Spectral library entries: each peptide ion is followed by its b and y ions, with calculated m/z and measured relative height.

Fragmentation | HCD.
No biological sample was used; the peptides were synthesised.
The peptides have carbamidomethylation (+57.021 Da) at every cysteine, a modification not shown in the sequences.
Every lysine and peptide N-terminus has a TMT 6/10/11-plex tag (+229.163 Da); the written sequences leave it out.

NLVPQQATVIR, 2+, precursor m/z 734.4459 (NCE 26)
175.119  210 = y1
288.203  20 = y2
344.213  160 = b1
456.767  20 = y8^2
457.297  330 = b2
556.366  830 = b3
781.477  30 = b5
909.536  20 = b6
912.526  1000 = y8
980.573  30 = b7
1011.595  160 = y9
1081.620  20 = b8
1124.679  130 = y10
1180.689  40 = b9

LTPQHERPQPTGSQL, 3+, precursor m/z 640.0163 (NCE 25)
132.102  181 = y1
260.160  208 = y2
347.193  56 = y3
403.740  97 = b5^2
404.214  28 = y4
444.302  69 = b2
468.261  125 = b6^2
505.262  14 = y5
546.312  319 = b7^2
594.838  14 = b8^2
602.314  347 = y6
625.318  56 = y11^2
658.867  1000 = b9^2
669.413  111 = b4
707.394  42 = b10^2
757.917  333 = b11^2
786.428  417 = b12^2
827.426  42 = y8
829.944  555 = b13^2
893.974  486 = b14^2
983.527  42 = y9
1112.569  28 = y10

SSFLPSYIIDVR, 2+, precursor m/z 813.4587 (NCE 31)
175.119  90 = y1
274.187  1000 = y2
317.202  70 = b1
389.214  20 = y3
404.234  60 = b2
502.298  10 = y4
551.303  150 = b3
615.382  10 = y5
664.387  350 = b4
848.472  30 = b6
865.478  10 = y7
962.531  220 = y8
1011.535  70 = b7
1075.615  50 = y9
1124.619  60 = b8
1222.683  30 = y10
1237.703  30 = b9
1309.715  50 = y11
1352.730  440 = b10
1451.798  30 = b11

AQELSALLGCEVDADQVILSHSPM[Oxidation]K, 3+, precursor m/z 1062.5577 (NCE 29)
301.207  62 = b1
376.276  156 = y1
422.731  141 = y5^2
429.266  78 = b2
466.247  125 = y6^2
522.789  109 = y7^2
558.308  172 = b3
579.331  172 = y8^2
620.364  672 = y3
628.865  47 = y9^2
671.393  250 = b4
692.895  109 = y10^2
707.396  500 = y4
750.408  47 = y11^2
758.425  234 = b5
785.927  125 = y12^2
829.462  469 = b6
843.440  47 = y13^2
844.455  375 = y5
892.974  31 = y14^2
931.487  469 = y6
942.546  891 = b7
957.496  31 = y15^2
1044.571  375 = y7
1055.630  1000 = b8
1066.022  78 = y17^2
1112.651  266 = b9
1122.564  47 = y18^2
1157.655  328 = y8
1179.106  31 = y19^2
1240.139  47 = b21^2
1256.723  94 = y9
1258.140  47 = y21^2
1272.682  156 = b10
1283.655  203 = b22^2
1384.782  47 = y10
1401.724  203 = b11
1405.699  16 = b24^2
1499.809  47 = y11
1500.793  219 = b12
1570.846  31 = y12
1615.820  172 = b13
1685.873  31 = y13
1686.857  94 = b14
1784.941  16 = y14
1801.884  141 = b15
1929.943  47 = b16

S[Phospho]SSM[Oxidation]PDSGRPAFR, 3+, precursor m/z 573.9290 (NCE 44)
175.119  370 = y1
245.642  70 = y4^2
322.187  50 = y2
323.693  10 = y5^2
352.204  60 = y6^2
393.224  50 = y3
395.720  1000 = y7^2
397.169  50 = b1
453.233  20 = y8^2
490.277  600 = y4
501.759  90 = y9^2
571.233  20 = b3
790.432  20 = y7
1002.512  20 = y9

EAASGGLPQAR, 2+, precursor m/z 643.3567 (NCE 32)
175.119  240 = y1
246.156  40 = y2
359.213  320 = b1
374.215  10 = y3
430.250  200 = b2
471.267  160 = y4
501.287  190 = b3
584.352  30 = y5
588.319  100 = b4
641.373  50 = y6
645.341  80 = b5
698.394  150 = y7
702.362  500 = b6
785.426  280 = y8
815.446  1000 = b7
856.464  280 = y9
912.499  10 = b8
927.501  560 = y10
1040.557  110 = b9
1111.594  130 = b10

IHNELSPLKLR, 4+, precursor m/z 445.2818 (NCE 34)
175.119  110 = y1
240.660  270 = b2^2
285.871  60 = y5^3
288.203  20 = y2
297.682  510 = b3^2
314.881  10 = y6^3
323.234  30 = y3^2
343.254  370 = b1
362.203  570 = b4^2
379.776  70 = y4^2
418.745  70 = b5^2
428.303  660 = y5^2
462.261  50 = b6^2
471.819  1000 = y6^2
479.291  40 = y10^3
480.313  400 = b2
528.361  640 = y7^2
592.882  260 = y8^2
594.356  40 = b3
649.903  160 = y9^2
723.399  40 = b4
855.598  10 = y5
942.630  10 = y6

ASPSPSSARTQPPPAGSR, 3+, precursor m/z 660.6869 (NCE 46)
175.119  390 = y1
244.135  40 = y5^2
262.151  40 = y2
292.661  80 = y6^2
301.207  330 = b1
319.172  60 = y3
341.188  50 = y7^2
388.239  410 = b2
390.210  40 = y4
487.262  250 = y5
535.793  80 = b9^2
569.310  30 = y11^2
572.324  780 = b4
584.315  360 = y6
586.317  70 = b10^2
612.826  40 = y12^2
650.346  500 = b11^2
681.368  1000 = y7
698.873  30 = b12^2
704.868  100 = y14^2
748.384  40 = y15^2
756.409  140 = b6
796.911  110 = y16^2
809.426  130 = y8
831.444  70 = b15^2
840.427  90 = y17^2
843.441  120 = b7
903.471  90 = b17^2
910.474  240 = y9
914.478  90 = b8

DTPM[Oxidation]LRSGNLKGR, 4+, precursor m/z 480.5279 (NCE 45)
175.119  410 = y1
232.140  100 = y2
295.203  30 = y3^2
345.197  660 = b1
351.745  40 = y4^2
372.898  40 = y8^3
408.766  30 = y5^2
410.593  120 = y9^3
437.277  220 = y6^2
446.245  1000 = b2
480.793  560 = y7^2
543.298  90 = b3
563.324  80 = b11^3
609.311  40 = b9^2
690.333  30 = b4
873.547  10 = y6
960.579  20 = y7

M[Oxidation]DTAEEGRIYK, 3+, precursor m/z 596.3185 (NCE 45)
376.276  720 = y1
377.206  30 = b1
404.766  40 = y4^2
433.276  540 = y5^2
492.233  50 = b2
497.798  270 = y6^2
539.339  1000 = y2
562.319  40 = y7^2
593.280  50 = b3
597.838  470 = y8^2
648.361  330 = y9^2
652.423  450 = y3
664.317  50 = b4
705.875  180 = y10^2
793.360  30 = b5
865.546  30 = y5
994.588  20 = y6
1123.631  40 = y7
1194.668  20 = y8
1295.716  10 = y9

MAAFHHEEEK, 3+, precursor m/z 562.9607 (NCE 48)
361.211  310 = b1
376.276  220 = y1
432.248  670 = b2
450.735  20 = y5^2
503.285  1000 = b3
505.318  130 = y2
634.361  150 = y3
650.353  380 = b4
763.404  150 = y4
787.412  70 = b5
900.462  30 = y5

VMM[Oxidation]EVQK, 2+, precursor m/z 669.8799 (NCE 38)
329.239  1000 = b1
376.276  600 = y1
460.279  490 = b2
504.334  510 = y2
603.403  390 = y3
607.315  50 = b3
732.445  230 = y4
736.357  100 = b4
835.426  50 = b5
879.481  30 = y5
963.484  60 = b6
1010.521  100 = y6

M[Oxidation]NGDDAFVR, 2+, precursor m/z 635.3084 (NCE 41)
175.119  870 = y1
274.187  100 = y2
377.206  40 = b1
421.256  70 = y3
491.249  10 = b2
492.293  1000 = y4
607.320  450 = y5
663.297  20 = b4
722.347  30 = y6
778.324  110 = b5
779.368  90 = y7
849.361  100 = b6
893.411  210 = y8
996.429  20 = b7

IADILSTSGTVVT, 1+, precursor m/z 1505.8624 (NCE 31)
343.254  170 = b1
414.291  130 = b2
529.318  1000 = b3
642.402  600 = b4
755.486  710 = b5
842.518  370 = b6
943.566  180 = b7
1030.598  150 = b8
1087.620  140 = b9
1188.667  380 = b10
1287.736  250 = b11
1386.804  310 = b12